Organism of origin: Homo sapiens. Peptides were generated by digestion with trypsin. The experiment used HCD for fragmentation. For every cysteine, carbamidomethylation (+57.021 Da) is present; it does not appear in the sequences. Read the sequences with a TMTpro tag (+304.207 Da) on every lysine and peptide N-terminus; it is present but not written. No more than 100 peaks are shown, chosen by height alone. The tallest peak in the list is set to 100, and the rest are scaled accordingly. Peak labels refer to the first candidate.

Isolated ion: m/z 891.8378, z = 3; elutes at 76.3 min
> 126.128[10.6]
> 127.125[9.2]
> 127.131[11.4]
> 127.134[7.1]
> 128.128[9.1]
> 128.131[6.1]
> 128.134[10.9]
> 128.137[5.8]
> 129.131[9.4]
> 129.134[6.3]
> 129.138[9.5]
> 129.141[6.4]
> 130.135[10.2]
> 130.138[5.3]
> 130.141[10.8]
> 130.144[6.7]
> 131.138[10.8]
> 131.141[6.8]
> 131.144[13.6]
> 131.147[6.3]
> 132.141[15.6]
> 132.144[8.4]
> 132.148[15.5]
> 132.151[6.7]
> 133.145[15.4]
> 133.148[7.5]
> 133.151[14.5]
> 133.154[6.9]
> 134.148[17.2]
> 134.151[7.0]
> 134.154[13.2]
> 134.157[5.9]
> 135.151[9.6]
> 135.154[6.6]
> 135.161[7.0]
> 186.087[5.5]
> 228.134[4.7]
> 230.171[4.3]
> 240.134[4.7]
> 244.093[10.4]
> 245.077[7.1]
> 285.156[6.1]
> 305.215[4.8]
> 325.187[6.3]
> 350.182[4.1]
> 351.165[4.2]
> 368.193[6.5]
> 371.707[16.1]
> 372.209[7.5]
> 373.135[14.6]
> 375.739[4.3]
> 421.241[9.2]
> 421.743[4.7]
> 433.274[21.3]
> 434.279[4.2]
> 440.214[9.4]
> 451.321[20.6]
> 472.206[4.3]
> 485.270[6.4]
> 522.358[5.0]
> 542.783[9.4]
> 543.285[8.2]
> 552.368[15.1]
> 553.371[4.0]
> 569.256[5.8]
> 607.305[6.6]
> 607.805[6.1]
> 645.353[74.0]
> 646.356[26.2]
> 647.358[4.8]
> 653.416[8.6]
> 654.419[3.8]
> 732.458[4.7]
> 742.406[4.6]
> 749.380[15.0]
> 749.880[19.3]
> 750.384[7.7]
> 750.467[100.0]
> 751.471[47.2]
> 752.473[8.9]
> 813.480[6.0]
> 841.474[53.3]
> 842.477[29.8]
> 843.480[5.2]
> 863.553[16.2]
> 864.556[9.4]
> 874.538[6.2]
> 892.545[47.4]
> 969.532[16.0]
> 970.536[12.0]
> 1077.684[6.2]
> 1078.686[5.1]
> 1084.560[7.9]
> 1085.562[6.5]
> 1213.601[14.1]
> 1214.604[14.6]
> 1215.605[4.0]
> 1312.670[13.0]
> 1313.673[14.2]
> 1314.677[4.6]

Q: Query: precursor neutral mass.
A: Using (m/z − 1.00728) × 3, the mass is 2672.492 Da.

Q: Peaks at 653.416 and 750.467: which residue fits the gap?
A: The gap is 97.051, which matches proline (P), residue mass 97.053.

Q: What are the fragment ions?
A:
y(1) +K: 451.321
y(2) +T: 552.368
y(3) +T: 653.416
y(4) +P: 750.467
y(4)^2+: 375.739
y(5) +L: 863.553
y(7) +TL: 1077.684
b(2) +GA: 433.274
b(4) +PD: 645.353
b(5) +P: 742.406
b(6) +V: 841.474
b(7) +Q: 969.532
b(8) +D: 1084.560
b(9) +E: 1213.601
b(10) +V: 1312.670
y(4)-18: 732.458
a(6): 813.480
internal QG: 186.087
internal VQ: 228.134
internal QD: 244.093
internal DE: 245.077
internal VQG: 285.156
internal PVQ: 325.187
internal QDE: 373.135
internal DPVQ: 440.214
internal VQDE: 472.206
internal PVQDE: 569.256
intact tag: 305.215
tag reporter: 126.128
tag reporter: 127.125
tag reporter: 127.131
tag reporter: 127.134
tag reporter: 128.128
tag reporter: 128.131
tag reporter: 128.134
tag reporter: 128.137
tag reporter: 129.131
tag reporter: 129.134
tag reporter: 129.138
tag reporter: 129.141
tag reporter: 130.135
tag reporter: 130.138
tag reporter: 130.141
tag reporter: 130.144
tag reporter: 131.138
tag reporter: 131.141
tag reporter: 131.144
tag reporter: 131.147
tag reporter: 132.141
tag reporter: 132.144
tag reporter: 132.148
tag reporter: 132.151
tag reporter: 133.145
tag reporter: 133.148
tag reporter: 133.151
tag reporter: 133.154
tag reporter: 134.148
tag reporter: 134.151
tag reporter: 134.154
tag reporter: 134.157
tag reporter: 135.151
tag reporter: 135.154
tag reporter: 135.161
b(2) M+1: 434.279
y(2) M+1: 553.371
b(4) M+1: 646.356
b(4) M+2: 647.358
y(3) M+1: 654.419
y(4) M+1: 751.471
y(4) M+2: 752.473
b(6) M+1: 842.477
b(6) M+2: 843.480
y(5) M+1: 864.556
b(7) M+1: 970.536
y(7) M+1: 1078.686
b(8) M+1: 1085.562
b(9) M+1: 1214.604
b(9) M+2: 1215.605
b(10) M+1: 1313.673
b(10) M+2: 1314.677

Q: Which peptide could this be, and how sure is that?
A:
1) GAPDPVQDEVQGVTLLPTTK | 99%

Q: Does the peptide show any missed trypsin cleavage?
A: None present.

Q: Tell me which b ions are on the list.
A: b2, b4, b5, b6, b7, b8, b9 and b10.